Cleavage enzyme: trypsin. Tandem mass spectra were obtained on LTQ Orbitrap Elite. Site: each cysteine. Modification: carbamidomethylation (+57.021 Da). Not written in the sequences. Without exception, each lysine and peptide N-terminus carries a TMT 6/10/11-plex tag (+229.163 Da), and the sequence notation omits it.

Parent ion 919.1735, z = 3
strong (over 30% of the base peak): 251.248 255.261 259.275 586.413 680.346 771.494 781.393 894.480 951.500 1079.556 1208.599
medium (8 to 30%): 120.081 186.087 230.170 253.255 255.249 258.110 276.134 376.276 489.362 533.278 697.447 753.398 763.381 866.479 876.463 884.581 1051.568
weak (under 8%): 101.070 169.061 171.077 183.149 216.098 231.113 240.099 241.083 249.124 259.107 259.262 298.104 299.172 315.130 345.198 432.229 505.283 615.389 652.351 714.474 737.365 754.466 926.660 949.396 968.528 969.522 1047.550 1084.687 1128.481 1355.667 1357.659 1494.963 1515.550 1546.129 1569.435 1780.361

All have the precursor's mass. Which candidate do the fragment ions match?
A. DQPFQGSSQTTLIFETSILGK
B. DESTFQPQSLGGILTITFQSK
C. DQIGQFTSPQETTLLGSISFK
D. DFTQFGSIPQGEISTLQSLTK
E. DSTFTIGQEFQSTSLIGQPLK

Candidate E, DSTFTIGQEFQSTSLIGQPLK. How many b and y ions match? 2 for A, 2 for B, 2 for C, 2 for D and 17 for E.

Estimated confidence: 99%
Matched peaks: 376.276 [y1]; 489.362 [y2]; 586.413 [y3]; 714.474 [y4]; 771.494 [y5]; 884.581 [y6]; 1084.687 [y8]; 345.198 [b1]; 432.229 [b2]; 533.278 [b3]; 680.346 [b4]; 781.393 [b5]; 894.480 [b6]; 951.500 [b7]; 1079.556 [b8]; 1208.599 [b9]; 1355.667 [b10]; 697.447 [y4-NH3]; 754.466 [y5-NH3]; 763.381 [b5-H2O]; 876.463 [b6-H2O]; 505.283 [a3]; 652.351 [a4]; 753.398 [a5]; 866.479 [a6]; 1051.568 [a8]; 186.087 [internal-GQ]; 216.098 [internal-QS]; 231.113 [internal-TF-H2O]; 240.099 [internal-QE-H2O]; 249.124 [internal-TF]; 258.110 [internal-QE]; 276.134 [internal-FQ]; 299.172 [internal-IGQ]; 315.130 [internal-GQE]; 101.070 [immonium Q]; 120.081 [immonium F]; 230.170 [whole tag]